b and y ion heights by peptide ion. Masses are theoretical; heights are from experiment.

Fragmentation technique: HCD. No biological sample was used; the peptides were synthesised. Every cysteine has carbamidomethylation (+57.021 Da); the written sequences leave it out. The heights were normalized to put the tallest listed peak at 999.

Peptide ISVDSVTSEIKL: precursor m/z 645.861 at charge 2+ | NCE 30
(132.102 40) y1
(201.123 999) b2
(260.197 619) y2
(300.192 30) b3
(373.281 220) y3
(415.219 200) b4
(502.251 60) b5
(502.324 60) y4
(545.803 40) y10++
(580.314 20) b11++
(589.356 220) y5
(690.403 589) y6
(702.367 20) b7
(789.472 230) y7
(876.504 529) y8
(918.441 70) b9
(991.531 989) y9
(1031.526 20) b10
(1090.599 729) y10
(1159.620 100) b11
(1177.631 809) y11

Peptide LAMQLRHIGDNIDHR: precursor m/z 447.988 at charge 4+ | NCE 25
(156.593 22) y2++
(175.119 67) y1
(185.128 133) b2
(312.178 422) y2
(385.183 22) y6++
(413.694 22) y7++
(425.739 44) b7++
(427.205 155) y3
(444.228 22) b4
(449.241 33) y11+++
(470.236 100) y8++
(491.927 133) y12+++
(535.607 721) y13+++
(538.765 22) y9++
(540.289 233) y4
(559.286 999) y14+++
(568.306 22) b10++
(616.816 22) y10++
(625.327 278) b11++
(654.332 11) y5
(673.358 67) y11++
(737.387 122) y12++
(739.383 22) b13++
(769.359 22) y6
(826.380 55) y7
(850.472 22) b7

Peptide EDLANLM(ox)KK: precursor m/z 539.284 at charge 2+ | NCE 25
(147.113 140) y1
(245.077 420) b2
(275.208 90) y2
(325.189 20) y5++
(358.161 180) b3
(360.707 100) y6++
(417.249 999) y7++
(422.243 120) y3
(429.198 60) b4
(474.763 260) y8++
(535.327 160) y4
(543.241 30) b5
(649.370 370) y5
(656.325 20) b6
(720.407 450) y6
(803.360 20) b7
(833.491 170) y7
(931.455 70) b8
(948.518 30) y8

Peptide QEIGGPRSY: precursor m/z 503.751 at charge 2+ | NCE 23
(182.081 50) y1
(258.108 240) b2
(269.113 70) y2
(318.659 30) y6++
(371.193 100) b3
(375.201 380) y7++
(413.214 20) b8++
(522.267 220) y4
(579.289 280) y5
(636.310 999) y6
(749.394 450) y7
(878.437 30) y8

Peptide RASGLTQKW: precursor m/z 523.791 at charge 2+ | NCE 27
(205.097 109) y1
(293.669 22) b6++
(333.192 217) y2
(421.746 65) b8++
(485.283 239) b5
(562.298 43) y4
(586.331 348) b6
(714.389 999) b7
(842.484 261) b8

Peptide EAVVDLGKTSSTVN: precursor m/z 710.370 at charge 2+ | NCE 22
(133.061 165) y1
(201.087 525) b2
(232.129 237) y2
(300.155 999) b3
(333.177 72) y3
(399.224 494) b4
(420.209 103) y4
(500.769 31) b10++
(507.241 41) y5
(514.251 299) b5
(544.285 72) b11++
(560.796 41) y11++
(594.809 237) b12++
(608.289 62) y6
(610.330 82) y12++
(627.335 494) b6
(644.343 330) b13++
(684.356 155) b7
(736.384 113) y7
(793.405 679) y8
(812.451 62) b8
(906.489 227) y9
(913.499 72) b9
(1000.531 155) b10
(1021.516 639) y10
(1087.563 124) b11
(1120.584 474) y11
(1188.611 309) b12
(1219.653 62) y12
(1287.679 62) b13

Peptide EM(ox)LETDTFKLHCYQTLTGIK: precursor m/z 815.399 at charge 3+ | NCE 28
(147.113 110) y1
(277.085 420) b2
(317.218 50) y3
(390.169 100) b3
(418.266 80) y4
(542.279 30) y9++
(610.808 100) y10++
(632.398 40) y6
(667.350 30) y11++
(731.398 230) y12++
(760.456 40) y7
(804.932 90) y13++
(855.456 270) y14++
(912.969 320) y15++
(923.520 120) y8
(963.493 769) y16++
(1028.014 609) y17++
(1083.550 250) y9
(1084.556 999) y18++
(1220.609 130) y10
(1333.693 100) y11

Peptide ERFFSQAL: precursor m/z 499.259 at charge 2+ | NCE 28
(132.102 599) y1
(203.139 440) y2
(286.151 40) b2
(334.164 40) b5++
(398.193 40) b6++
(433.219 60) b3
(433.711 70) b7++
(580.288 290) b4
(667.320 220) b5
(795.378 999) b6
(866.416 719) b7